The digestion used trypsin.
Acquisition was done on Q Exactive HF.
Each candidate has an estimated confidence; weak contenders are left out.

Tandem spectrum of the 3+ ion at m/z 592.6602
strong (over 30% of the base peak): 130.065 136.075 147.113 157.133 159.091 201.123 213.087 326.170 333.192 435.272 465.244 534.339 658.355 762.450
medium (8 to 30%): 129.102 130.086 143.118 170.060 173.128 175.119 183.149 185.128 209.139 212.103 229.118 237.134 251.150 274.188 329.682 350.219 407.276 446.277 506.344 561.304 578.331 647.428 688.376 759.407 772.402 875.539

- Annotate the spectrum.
  129.102 [y1-H2O], 130.086 [y1-NH3], 147.113 [y1], 157.133 [a2], 159.091 [imm(W)], 185.128 [b2], 201.123 [int LD-CO], 209.139 [int HV-CO], 212.103 [int NP], 213.087 [int PD], 229.118 [int LD], 237.134 [int HV], 251.150 [int IH], 326.170 [int PDL], 329.682 [y5^2], 333.192 [y2], 350.219 [int IHV], 407.276 [a4], 435.272 [b4], 446.277 [y3], 465.244 [int HVLD], 506.344 [a5], 534.339 [b5], 561.304 [y4], 647.428 [b6], 658.355 [y5], 762.450 [b7], 772.402 [y6], 875.539 [b8]

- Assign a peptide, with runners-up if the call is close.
  ALIHVLDLENPDLWK
Conf.: 99%

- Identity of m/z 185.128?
  The peak at m/z 185.128 belongs to b2, i.e. the first 2 residues (AL), charge 1+.